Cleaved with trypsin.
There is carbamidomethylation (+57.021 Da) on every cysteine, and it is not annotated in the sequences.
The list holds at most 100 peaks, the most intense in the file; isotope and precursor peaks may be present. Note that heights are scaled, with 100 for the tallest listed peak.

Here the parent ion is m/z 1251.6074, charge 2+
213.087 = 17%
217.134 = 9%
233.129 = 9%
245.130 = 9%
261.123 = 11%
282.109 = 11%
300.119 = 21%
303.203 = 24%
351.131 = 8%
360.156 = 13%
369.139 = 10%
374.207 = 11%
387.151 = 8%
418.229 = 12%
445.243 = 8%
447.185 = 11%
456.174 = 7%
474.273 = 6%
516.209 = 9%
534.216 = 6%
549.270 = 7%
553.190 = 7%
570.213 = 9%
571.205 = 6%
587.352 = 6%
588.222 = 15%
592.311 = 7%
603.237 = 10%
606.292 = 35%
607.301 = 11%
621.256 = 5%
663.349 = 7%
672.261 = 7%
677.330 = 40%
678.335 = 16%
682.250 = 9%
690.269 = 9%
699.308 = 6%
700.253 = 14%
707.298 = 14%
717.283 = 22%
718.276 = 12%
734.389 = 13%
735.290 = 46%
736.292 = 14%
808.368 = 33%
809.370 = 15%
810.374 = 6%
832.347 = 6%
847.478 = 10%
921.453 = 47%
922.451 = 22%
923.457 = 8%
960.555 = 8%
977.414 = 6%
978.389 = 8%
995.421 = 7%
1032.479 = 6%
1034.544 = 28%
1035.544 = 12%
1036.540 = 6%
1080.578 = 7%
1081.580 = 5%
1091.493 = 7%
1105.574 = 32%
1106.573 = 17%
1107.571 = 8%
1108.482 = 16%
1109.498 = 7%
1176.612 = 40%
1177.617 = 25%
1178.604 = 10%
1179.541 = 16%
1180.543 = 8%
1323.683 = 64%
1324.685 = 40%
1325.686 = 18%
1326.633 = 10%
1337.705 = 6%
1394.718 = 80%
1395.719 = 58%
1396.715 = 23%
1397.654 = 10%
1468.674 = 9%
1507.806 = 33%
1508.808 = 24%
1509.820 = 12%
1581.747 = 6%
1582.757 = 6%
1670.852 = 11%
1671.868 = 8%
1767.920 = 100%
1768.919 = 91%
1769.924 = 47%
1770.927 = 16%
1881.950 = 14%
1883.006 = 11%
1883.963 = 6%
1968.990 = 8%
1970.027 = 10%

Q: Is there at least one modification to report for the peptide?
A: No modification to report.

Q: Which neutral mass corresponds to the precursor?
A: Multiplying (m/z − 1.00728) by 2 gives a neutral mass of 2501.200 Da.

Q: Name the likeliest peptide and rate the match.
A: FPDSSSNPYLAFAAILMAGMDGVK 98%

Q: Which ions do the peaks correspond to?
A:
  303.203 y3+
  418.229 y4+
  549.270 y5+
  606.292 y6+
  677.330 y7+
  808.368 y8+
  921.453 y9+
  1034.544 y10+
  1105.574 y11+
  1176.612 y12+
  1323.683 y13+
  1394.718 y14+
  1507.806 y15+
  1670.852 y16+
  1767.920 y17+
  1881.950 y18+
  1968.990 y19+
  245.130 b2+
  360.156 b3+
  447.185 b4+
  534.216 b5+
  621.256 b6+
  735.290 b7+
  832.347 b8+
  995.421 b9+
  1108.482 b10+
  1179.541 b11+
  1397.654 b13+
  1468.674 b14+
  1581.747 b15+
  516.209 b5-H2O+
  603.237 b6-H2O+
  717.283 b7-H2O+
  718.276 b7-NH3+
  978.389 b9-NH3+
  217.134 a2+
  707.298 a7+
  213.087 int(PD)
  233.129 int(PY-CO)
  261.123 int(PY)
  282.109 int(PDS-H2O)
  300.119 int(PDS)
  374.207 int(PYL)
  387.151 int(PDSS)
  445.243 int(PYLA)
  588.222 int(PDSSSN)
  592.311 int(PYLAF)
  663.349 int(PYLAFA)
  607.301 y6+ iso1
  678.335 y7+ iso1
  736.292 b7+ iso1
  809.370 y8+ iso1
  810.374 y8+ iso2
  922.451 y9+ iso1
  923.457 y9+ iso2
  1035.544 y10+ iso1
  1036.540 y10+ iso2
  1106.573 y11+ iso1
  1107.571 y11+ iso2
  1177.617 y12+ iso1
  1180.543 b11+ iso1
  1324.685 y13+ iso1
  1325.686 y13+ iso2
  1395.719 y14+ iso1
  1396.715 y14+ iso2
  1508.808 y15+ iso1
  1509.820 y15+ iso2
  1582.757 b15+ iso1
  1671.868 y16+ iso1
  1768.919 y17+ iso1
  1769.924 y17+ iso2
  1770.927 y17+ iso3

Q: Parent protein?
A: Glutamine synthetase (glnA, P94845, Helicobacter pylori), residues 370 to 393.

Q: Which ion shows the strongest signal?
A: m/z 1767.920 is y17+: the last 17 residues (PYLAFAAILMAGMDGVK), charge 1+.